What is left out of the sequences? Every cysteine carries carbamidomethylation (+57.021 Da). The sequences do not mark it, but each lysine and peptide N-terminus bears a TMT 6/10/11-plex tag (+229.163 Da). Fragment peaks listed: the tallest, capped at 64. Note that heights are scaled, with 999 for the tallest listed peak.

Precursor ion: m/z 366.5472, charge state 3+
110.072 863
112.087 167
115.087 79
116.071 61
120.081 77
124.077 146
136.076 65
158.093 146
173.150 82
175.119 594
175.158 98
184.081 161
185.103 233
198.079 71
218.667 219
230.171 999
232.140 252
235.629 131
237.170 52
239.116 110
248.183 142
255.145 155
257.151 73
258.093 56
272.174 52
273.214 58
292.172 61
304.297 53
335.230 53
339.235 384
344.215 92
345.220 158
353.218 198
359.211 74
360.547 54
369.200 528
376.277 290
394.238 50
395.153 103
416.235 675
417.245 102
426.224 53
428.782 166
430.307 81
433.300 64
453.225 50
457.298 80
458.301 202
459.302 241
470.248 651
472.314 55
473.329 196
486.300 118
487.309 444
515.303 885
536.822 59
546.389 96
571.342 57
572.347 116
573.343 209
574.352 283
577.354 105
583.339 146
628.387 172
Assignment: Q[Deamidated]GVLTHGR
Certainty: 0.99
Modifications: deamidation on Q1; Calculated mass: 1096.6192 Da; Precursor error: +0.5 ppm; Observed mass: 1096.620 Da
Assigned peaks: 230.171 [whole tag], 515.303 [b3], 110.072 [immonium H], 416.235 [b2], 470.248 [y4], 175.119 [y1], 369.200 [y3], 487.309 [a3], 232.140 [y2], 185.103 [y3^2+], 628.387 [b4], 112.087 [immonium R-NH3], 158.093 [y1-NH3], 235.629 [y4^2+], 239.116 [int TH], 359.211 [b1], 292.172 [y5^2+], 360.547 [precursor-H2O^3+], 453.225 [y4-NH3]

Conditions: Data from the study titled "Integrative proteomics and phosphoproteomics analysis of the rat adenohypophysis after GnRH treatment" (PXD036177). organism=Rattus norvegicus. Sample details: material: adenohypophysis; multiplexed conditions: negative control and GnRH (gonadorelin) treated. Protease used: trypsin. Precursors were fragmented using HCD; instrument: Q Exactive HF.